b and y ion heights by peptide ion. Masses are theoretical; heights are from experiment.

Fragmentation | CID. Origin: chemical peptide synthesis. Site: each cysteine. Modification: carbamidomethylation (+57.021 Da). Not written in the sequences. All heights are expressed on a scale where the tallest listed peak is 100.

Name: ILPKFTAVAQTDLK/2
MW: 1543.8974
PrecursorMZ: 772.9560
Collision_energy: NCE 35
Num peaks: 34
227.175 1 b2
260.197 3 y2
324.228 1 b3
375.224 1 y3
386.242 1 b7++
423.240 1 y8++
452.323 1 b4
471.295 1 b9++
476.271 2 y4
535.324 1 b10++
547.298 1 y10++
585.848 1 b11++
599.392 3 b5
604.330 2 y5
611.346 3 y11++
643.361 1 b12++
659.872 100 y12++
675.367 8 y6
699.903 1 b13++
700.439 2 b6
716.414 4 y13++
774.436 1 y7
845.473 6 y8
870.545 2 b8
941.582 1 b9
946.520 12 y9
1069.641 1 b10
1093.589 21 y10
1170.688 1 b11
1221.684 1 y11
1285.715 4 b12
1318.737 8 y12
1398.799 1 b13
1431.821 1 y13

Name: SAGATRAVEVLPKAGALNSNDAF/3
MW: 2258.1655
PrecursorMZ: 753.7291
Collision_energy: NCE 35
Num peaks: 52
216.098 1 b3
237.123 5 y2
287.135 1 b4
308.164 1 b7++
352.150 1 y3
357.698 1 b8++
388.183 4 b5
422.220 3 b9++
466.193 1 y4
471.754 31 b10++
528.296 72 b11++
544.284 1 b6
553.225 5 y5
554.275 2 y11++
576.822 5 b12++
602.801 18 y12++
615.321 4 b7
640.870 4 b13++
659.344 10 y13++
667.268 13 y6
676.388 21 b14++
704.899 10 b15++
708.878 6 y14++
714.389 6 b8
740.418 7 b16++
773.399 4 y15++
780.352 6 y7
796.960 31 b17++
843.432 7 b9
851.389 3 y8
853.981 37 b18++
858.452 3 y17++
897.497 14 b19++
908.411 5 y9
936.502 1 y18++
942.500 24 b10
954.518 15 b20++
979.448 9 y10
987.026 1 y19++
1012.032 100 b21++
1022.545 5 y20++
1047.551 62 b22++
1051.055 2 y21++
1055.584 33 b11
1086.574 1 y22++
1107.543 1 y11
1152.637 1 b12
1204.596 25 y12
1280.732 1 b13
1317.680 2 y13
1351.769 1 b14
1545.791 1 y15

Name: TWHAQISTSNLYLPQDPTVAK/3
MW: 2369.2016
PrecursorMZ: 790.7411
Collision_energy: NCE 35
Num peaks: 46
258.163 1 y5++
317.218 1 y3
369.190 5 b6++
379.706 1 y7++
418.266 1 y4
425.193 1 b3
428.232 38 y8++
484.774 15 y9++
496.230 2 b4
515.319 7 y5
563.767 4 b10++
566.306 3 y10++
620.309 29 b11++
622.848 3 y11++
624.289 2 b5
630.346 6 y6
679.869 6 y12++
701.841 40 b12++
723.385 10 y13++
737.373 13 b6
758.383 99 b13++
758.404 99 y7
806.910 2 b14++
817.425 3 y15++
824.405 6 b7
855.457 100 y8
870.939 5 b15++
873.967 18 y16++
925.453 4 b8
928.452 7 b16++
937.997 1 y17++
968.541 30 y9
973.515 4 y18++
976.979 10 b17++
1012.485 4 b9
1027.503 2 b18++
1042.045 2 y19++
1077.037 16 b19++
1112.555 9 b20++
1126.528 2 b10
1131.604 18 y10
1239.612 3 b11
1244.688 2 y11
1358.731 1 y12
1402.675 3 b12
1515.759 6 b13

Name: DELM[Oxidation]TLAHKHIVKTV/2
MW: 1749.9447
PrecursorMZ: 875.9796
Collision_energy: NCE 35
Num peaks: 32
245.077 1 b2
347.229 10 y3
358.161 3 b3
446.297 11 y4
464.216 4 b8++
481.301 3 y8++
505.196 3 b4
528.263 5 b9++
559.381 10 y5
573.361 7 y10++
606.244 10 b5
653.335 18 b11++
696.440 24 y6
697.403 13 y12++
702.869 37 b12++
719.328 17 b6
753.945 19 y13++
766.916 100 b13++
790.365 13 b7
824.535 10 y7
927.424 8 b8
961.594 9 y8
1032.631 16 y9
1055.519 16 b9
1145.715 3 y10
1192.578 1 b10
1246.763 4 y11
1305.662 14 b11
1393.798 1 y12
1404.730 17 b12
1506.882 3 y13
1532.825 1 b13

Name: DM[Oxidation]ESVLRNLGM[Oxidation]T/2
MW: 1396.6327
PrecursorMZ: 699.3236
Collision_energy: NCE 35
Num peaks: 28
263.070 5 b2
267.101 7 y2
324.122 12 y3
354.179 1 y6++
392.112 7 b3
424.203 1 b7++
437.206 4 y4
460.255 1 y8++
479.144 5 b4
481.224 1 b8++
537.766 2 b9++
551.249 12 y5
566.277 7 b10++
568.292 2 y10++
578.213 8 b5
639.794 100 b11++
641.810 11 y11++
691.297 54 b6
707.350 29 y6
820.435 42 y7
847.398 24 b7
919.503 10 y8
961.441 12 b8
1006.535 10 y9
1074.525 70 b9
1131.546 25 b10
1135.578 10 y10
1278.582 1 b11

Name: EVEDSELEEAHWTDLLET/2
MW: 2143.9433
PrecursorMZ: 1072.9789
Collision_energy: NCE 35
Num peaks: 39
358.161 1 b3
362.192 5 y3
473.188 1 b4
475.276 1 y4
543.267 1 y9++
560.220 2 b5
590.303 1 y5
672.309 1 y11++
689.262 3 b6
691.351 1 y6
728.851 2 y12++
778.331 6 b13++
793.373 8 y13++
802.346 3 b7
835.844 14 b14++
836.889 2 y14++
877.430 7 y7
892.386 60 b15++
894.402 2 y15++
931.389 12 b8
948.929 78 b16++
958.923 4 y16++
1008.458 6 y17++
1013.450 100 b17++
1014.489 14 y8
1060.432 5 b9
1085.526 3 y9
1131.469 6 b10
1214.569 5 y10
1268.528 6 b11
1343.611 7 y11
1454.607 5 b12
1456.695 3 y12
1555.655 16 b13
1670.682 10 b14
1672.770 2 y14
1783.766 42 b15
1787.797 2 y15
1896.850 28 b16

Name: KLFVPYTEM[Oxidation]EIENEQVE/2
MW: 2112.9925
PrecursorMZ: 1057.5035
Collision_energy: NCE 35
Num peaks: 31
375.187 2 y3
389.255 4 b3
488.323 50 b4
504.230 1 y4
563.286 1 b9++
585.376 1 b5
618.273 4 y5
684.349 1 b11++
747.316 7 y6
748.439 11 b6
849.487 7 b7
860.400 7 y7
870.413 17 b14++
978.529 7 b8
983.977 100 b16++
989.442 4 y8
1125.565 4 b9
1136.478 5 y9
1254.608 8 b10
1265.520 2 y10
1366.568 5 y11
1367.692 22 b11
1496.734 13 b12
1529.631 1 y12
1610.777 8 b13
1626.684 38 y13
1725.752 4 y14
1739.820 8 b14
1867.878 1 b15
1872.821 1 y15
1985.905 1 y16

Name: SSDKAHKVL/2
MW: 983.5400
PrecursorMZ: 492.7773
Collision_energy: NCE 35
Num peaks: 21
175.071 1 b2
231.170 5 y2
245.119 1 b5++
284.184 1 y5++
290.098 1 b3
313.648 1 b6++
348.232 4 y6++
359.265 5 y3
377.696 24 b7++
405.745 4 y7++
418.193 32 b4
427.230 100 b8++
449.261 1 y8++
489.230 1 b5
496.324 1 y4
567.361 3 y5
626.289 7 b6
695.456 2 y6
754.384 10 b7
810.483 1 y7
853.453 1 b8

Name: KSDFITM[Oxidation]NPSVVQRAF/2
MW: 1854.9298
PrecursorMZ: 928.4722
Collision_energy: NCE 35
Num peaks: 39
331.161 8 b3
393.224 9 y3
452.256 1 y8++
477.223 1 b8++
478.230 3 b4
509.277 1 y9++
521.283 24 y4
525.750 1 b9++
569.266 1 b10++
582.795 1 y10++
591.314 19 b5
620.352 54 y5
633.319 1 y11++
668.334 1 b12++
689.861 1 y12++
692.361 9 b6
719.420 12 y6
732.364 2 b13++
763.395 4 y13++
806.452 13 y7
810.414 14 b14++
839.397 8 b7
845.933 25 b15++
864.425 10 y15++
903.505 100 y8
953.440 17 b8
1017.548 56 y9
1050.492 2 b9
1137.525 4 b10
1164.583 22 y10
1236.593 19 b11
1265.631 62 y11
1335.661 16 b12
1378.715 13 y12
1463.720 6 b13
1525.783 20 y13
1619.821 1 b14
1640.810 6 y14
1727.842 6 y15

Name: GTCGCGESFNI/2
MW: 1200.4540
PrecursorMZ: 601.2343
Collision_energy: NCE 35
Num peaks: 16
246.145 32 y2
319.107 6 b3
376.129 7 b4
393.213 16 y3
480.245 86 y4
536.159 81 b5
593.181 48 b6
609.288 4 y5
666.309 56 y6
722.223 100 b7
809.255 30 b8
826.340 8 y7
883.361 16 y8
956.324 44 b9
1043.392 1 y9
1070.367 40 b10

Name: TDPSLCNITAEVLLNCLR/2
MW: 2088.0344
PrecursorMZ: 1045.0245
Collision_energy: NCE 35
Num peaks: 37
314.135 1 b3
401.167 1 b4
448.234 13 y3
514.251 5 b5
544.300 1 y9++
562.277 45 y4
594.824 1 y10++
651.366 1 y11++
674.281 7 b6
675.361 45 y5
708.387 1 y12++
788.324 65 b7
788.403 65 y13++
788.445 65 y6
844.945 1 y14++
887.513 28 y7
888.461 9 y15++
901.408 44 b8
994.501 3 y17++
1002.456 13 b9
1016.556 39 y8
1073.493 10 b10
1087.593 35 y9
1188.641 100 y10
1202.536 13 b11
1301.604 42 b12
1301.725 42 y11
1414.688 19 b13
1415.767 31 y12
1527.772 20 b14
1575.798 31 y13
1641.815 6 b15
1688.882 5 y14
1775.914 2 y15
1801.846 2 b16
1872.967 1 y16
1914.930 4 b17

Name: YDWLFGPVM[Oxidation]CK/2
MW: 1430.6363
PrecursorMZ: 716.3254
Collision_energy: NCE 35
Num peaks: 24
279.098 2 b2
307.143 4 y2
325.654 1 y5++
354.164 1 y6++
427.699 1 y7++
454.179 10 y3
465.177 27 b3
484.241 1 y8++
553.247 1 y4
577.280 25 y9++
578.261 31 b4
634.794 1 y10++
650.300 31 y5
707.321 100 y6
725.329 16 b5
782.351 16 b6
854.390 85 y7
879.404 1 b7
967.474 19 y8
978.472 8 b8
1125.507 6 b9
1153.553 5 y9
1268.580 1 y10
1285.538 2 b10

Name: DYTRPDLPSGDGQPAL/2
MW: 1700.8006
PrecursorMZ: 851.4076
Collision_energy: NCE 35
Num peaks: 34
279.098 1 b2
300.192 30 y3
380.145 1 b3
428.250 2 y4
485.272 2 y5
523.251 2 b9++
536.246 19 b4
600.299 3 y6
609.275 1 b11++
633.299 3 b5
637.786 3 b12++
657.320 9 y7
661.839 4 y13++
701.815 9 b13++
712.362 9 y14++
744.352 6 y8
748.326 24 b6
750.342 12 b14++
785.860 83 b15++
793.894 64 y15++
841.405 100 y9
861.410 65 b7
954.489 5 y10
958.463 4 b8
1045.495 14 b9
1069.516 2 y11
1102.516 6 b10
1166.569 20 y12
1217.543 9 b11
1274.565 5 b12
1322.670 3 y13
1402.623 80 b13
1423.718 1 y14
1570.713 1 b15

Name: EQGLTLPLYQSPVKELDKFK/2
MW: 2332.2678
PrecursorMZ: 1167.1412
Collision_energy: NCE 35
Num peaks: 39
422.276 17 y3
428.214 1 b4
529.262 2 b5
537.303 4 y4
642.346 5 b6
650.387 6 y5
739.398 1 b7
741.404 3 y12++
779.430 6 y6
842.451 1 b15++
846.472 32 y14++
852.483 2 b8
903.014 9 y15++
907.525 9 y7
953.538 16 y16++
956.507 3 b17++
1006.593 1 y8
1010.080 3 y17++
1015.546 3 b9
1020.554 8 b18++
1038.591 25 y18++
1094.088 31 b19++
1102.620 22 y19++
1103.646 33 y9
1143.604 7 b10
1190.678 19 y10
1230.636 2 b11
1318.737 9 y11
1327.689 1 b12
1426.758 1 b13
1481.800 16 y12
1554.853 2 b14
1594.884 4 y13
1683.895 4 b15
1691.937 100 y14
1796.979 3 b16
1805.021 7 y15
1906.068 4 y16
1912.006 14 b17